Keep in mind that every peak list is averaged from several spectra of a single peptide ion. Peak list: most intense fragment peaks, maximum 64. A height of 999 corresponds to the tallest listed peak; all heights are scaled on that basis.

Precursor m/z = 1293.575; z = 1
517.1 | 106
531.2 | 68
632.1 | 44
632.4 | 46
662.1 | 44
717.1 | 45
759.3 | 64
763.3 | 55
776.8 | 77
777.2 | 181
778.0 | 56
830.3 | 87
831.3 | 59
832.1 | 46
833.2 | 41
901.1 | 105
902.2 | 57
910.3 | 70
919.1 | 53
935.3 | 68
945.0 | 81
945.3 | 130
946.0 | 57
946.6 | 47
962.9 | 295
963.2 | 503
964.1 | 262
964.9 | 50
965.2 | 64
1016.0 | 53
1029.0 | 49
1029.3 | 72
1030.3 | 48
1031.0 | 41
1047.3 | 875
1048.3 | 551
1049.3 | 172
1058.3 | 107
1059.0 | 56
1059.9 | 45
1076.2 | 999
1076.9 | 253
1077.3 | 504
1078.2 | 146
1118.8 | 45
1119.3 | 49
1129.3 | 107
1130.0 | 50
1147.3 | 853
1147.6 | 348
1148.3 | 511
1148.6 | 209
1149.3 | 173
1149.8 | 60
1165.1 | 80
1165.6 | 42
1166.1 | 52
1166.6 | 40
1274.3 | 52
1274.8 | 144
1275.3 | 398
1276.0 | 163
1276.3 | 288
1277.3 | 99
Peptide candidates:
1. MDHFMDWLAK - 0.99
Intensity explained: 43% | Bond coverage: 5 of 9 | Species: Escherichia coli | Stretches of unproven order: M1-D2, H3-D6
Annotation:
517.1 | 106 = y4
531.2 | 68 = ?
632.1 | 44 = ?
632.4 | 46 = ?
662.1 | 44 = ?
717.1 | 45 = ?
759.3 | 64 = ?
763.3 | 55 = ?
776.8 | 77 = ?
777.2 | 181 = b6
778.0 | 56 = ?
830.3 | 87 = ?
831.3 | 59 = ?
832.1 | 46 = ?
833.2 | 41 = ?
901.1 | 105 = ?
902.2 | 57 = ?
910.3 | 70 = ?
919.1 | 53 = ?
935.3 | 68 = ?
945.0 | 81 = ?
945.3 | 130 = b7-H2O
946.0 | 57 = ?
946.6 | 47 = ?
962.9 | 295 = ?
963.2 | 503 = b7
964.1 | 262 = b7+i
964.9 | 50 = ?
965.2 | 64 = ?
1016.0 | 53 = ?
1029.0 | 49 = ?
1029.3 | 72 = ?
1030.3 | 48 = ?
1031.0 | 41 = ?
1047.3 | 875 = y8
1048.3 | 551 = ?
1049.3 | 172 = ?
1058.3 | 107 = b8-H2O
1059.0 | 56 = ?
1059.9 | 45 = ?
1076.2 | 999 = b8
1076.9 | 253 = ?
1077.3 | 504 = ?
1078.2 | 146 = ?
1118.8 | 45 = ?
1119.3 | 49 = ?
1129.3 | 107 = b9-H2O
1130.0 | 50 = ?
1147.3 | 853 = b9
1147.6 | 348 = ?
1148.3 | 511 = ?
1148.6 | 209 = ?
1149.3 | 173 = ?
1149.8 | 60 = ?
1165.1 | 80 = ?
1165.6 | 42 = ?
1166.1 | 52 = ?
1166.6 | 40 = ?
1274.3 | 52 = ?
1274.8 | 144 = ?
1275.3 | 398 = parent-H2O
1276.0 | 163 = ?
1276.3 | 288 = ?
1277.3 | 99 = ?

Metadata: Species of origin: Escherichia coli. The method of fragmentation was CID. Fragment tolerance: 0.5 m/z.